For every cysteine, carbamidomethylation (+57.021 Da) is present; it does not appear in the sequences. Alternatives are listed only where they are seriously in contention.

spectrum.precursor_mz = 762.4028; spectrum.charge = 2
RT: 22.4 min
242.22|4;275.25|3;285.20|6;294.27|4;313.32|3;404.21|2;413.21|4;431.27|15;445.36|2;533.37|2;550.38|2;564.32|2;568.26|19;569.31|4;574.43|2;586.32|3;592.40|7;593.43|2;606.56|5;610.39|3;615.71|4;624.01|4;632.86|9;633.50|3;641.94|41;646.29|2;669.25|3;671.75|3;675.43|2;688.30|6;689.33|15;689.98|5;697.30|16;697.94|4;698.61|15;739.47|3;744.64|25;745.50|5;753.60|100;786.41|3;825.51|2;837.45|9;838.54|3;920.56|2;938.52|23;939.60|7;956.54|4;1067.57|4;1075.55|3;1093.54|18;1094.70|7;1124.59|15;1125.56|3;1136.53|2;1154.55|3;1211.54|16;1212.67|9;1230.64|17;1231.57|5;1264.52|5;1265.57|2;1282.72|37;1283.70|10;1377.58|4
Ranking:
1. IQASGETVGLHHFK 99%
Modifications: none; Elemental formula: C68H106N20O20; Calculated mass: 1522.7892 Da; Intensity explained: 74%; Cleavages seen: 11 of 13; Order not shown by the fragments: I1-Q2, G9-L10
Fragment annotation:
  753.60 precursor-H2O^2
  641.94 y12^2
  1282.72 y12
  938.52 y8
  568.26 y4 or b6-H2O
  1093.54 b11
  1230.64 b12
  1211.54 y11
  689.33 b13^2
  431.27 y3
  1124.59 y10
  1283.70 y12+i
  1212.67 y11+i
  632.86 y12-H2O^2
  837.45 y7
  1094.70 b11+i
  285.20 a3
  1231.57 b12+i
  1067.57 y9
  1377.58 b13
  242.22 b2
  956.54 b10
  294.27 y2
  413.21 y3-H2O
  838.54 y7+i
  1075.55 b11-H2O
  1125.56 y10+i
  786.41 b8
  313.32 b3
  586.32 b6
  669.25 b7-H2O
  825.51 b9-H2O
  920.56 y8-H2O
  550.38 y4-H2O

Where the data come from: Sample: Arabidopsis thaliana. Recorded for this sample: material: recombinant phototropin2 protein. Protease for the digest: trypsin. Fragment spectra were generated by CID and measured on LTQ Orbitrap. Expect fragment mass errors of up to 0.5 m/z.